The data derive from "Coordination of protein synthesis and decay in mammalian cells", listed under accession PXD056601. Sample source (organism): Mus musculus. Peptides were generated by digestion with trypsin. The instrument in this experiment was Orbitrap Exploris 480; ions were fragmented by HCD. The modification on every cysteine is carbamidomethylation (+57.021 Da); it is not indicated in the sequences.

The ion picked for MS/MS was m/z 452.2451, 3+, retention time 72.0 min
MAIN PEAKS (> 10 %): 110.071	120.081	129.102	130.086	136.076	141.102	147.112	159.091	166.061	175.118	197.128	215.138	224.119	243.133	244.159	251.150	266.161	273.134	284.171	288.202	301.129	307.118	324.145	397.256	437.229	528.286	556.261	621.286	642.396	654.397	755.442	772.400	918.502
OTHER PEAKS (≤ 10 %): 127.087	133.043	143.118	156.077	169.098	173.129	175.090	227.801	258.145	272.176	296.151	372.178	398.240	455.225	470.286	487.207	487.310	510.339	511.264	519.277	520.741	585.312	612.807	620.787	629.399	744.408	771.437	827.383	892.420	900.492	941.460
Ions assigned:
- imm(H), 110.071
- y1-H2O, 129.102
- y1-NH3, 130.086
- imm(Y), 136.076
- y1, 147.112
- imm(W), 159.091
- internal GSL, 258.145
- y2-H2O, 266.161
- a2, 272.176
- y2, 284.171
- y3, 397.256
- b3, 437.229
- internal WHY, 487.207
- y4, 510.339
- y9-H2O++, 519.277
- y9++, 528.286
- y10-NH3++, 612.807
- y6, 654.397
- y7, 755.442
- b7-H2O, 827.383
- y8-H2O, 900.492
- y8, 918.502
First choice: IWHYTGSLLHK, 99%
Error: -4.3 ppm; Backbone bonds with an ion: 8 of 10; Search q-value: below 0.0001; Protein: Eukaryotic translation initiation factor 2A (Eif2a, Q8BJW6); Position in protein: 389-399; Protein's organism: Mus musculus